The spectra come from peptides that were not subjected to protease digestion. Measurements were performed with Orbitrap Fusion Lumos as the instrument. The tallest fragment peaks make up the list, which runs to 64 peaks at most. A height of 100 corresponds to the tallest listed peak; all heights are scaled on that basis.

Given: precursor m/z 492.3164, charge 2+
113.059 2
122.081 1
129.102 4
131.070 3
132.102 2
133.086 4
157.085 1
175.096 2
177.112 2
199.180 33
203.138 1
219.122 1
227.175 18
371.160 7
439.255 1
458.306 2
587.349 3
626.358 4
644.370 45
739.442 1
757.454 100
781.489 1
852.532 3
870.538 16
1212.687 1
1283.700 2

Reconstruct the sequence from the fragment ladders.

Precursor (2+) at m/z 492.3164: neutral mass 982.618 Da.

y ladder as read from the C-terminus, with water plus a proton (19.018) as the base:
y1 132.102: +113.084 = L/I
y2 203.138: +71.036 = A
y4 458.306: +255.168 = maybe R + V; order not shown
y5 587.349: +129.043 = E
y6 644.370: +57.021 = G
y7 757.454: +113.084 = L/I
y8 870.538: +113.084 = L/I
The whole peptide (MH+) lies 113.09 above the last y ion, matching L/I

b ladder, starting at 1.007 for a proton, read from the N-terminus:
b2 227.175: +226.168 = a mass that would fit L/I + L/I
b ion 781.489: +554.314 = a gap (residues unknown)
b ion 852.532: +71.043 = A
(MH+ - H2O) less the final b ion: 113.08 = L/I

From these steps alone: LLLGE[255.168 Da]AL. I and L are not distinguished.

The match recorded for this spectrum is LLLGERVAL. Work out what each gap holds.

The gap of 255.168 is RV, calculated 255.170.
Its calculated mass is 982.618 Da, and the precursor gives 982.618.

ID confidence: very high
Ions assigned:
y1 132.102
a2 199.180
y2 203.138
b2 227.175
y4 458.306
y5 587.349
y6-H2O 626.358
y6 644.370
y7-H2O 739.442
y7 757.454
b7 781.489
b8 852.532
y8 870.538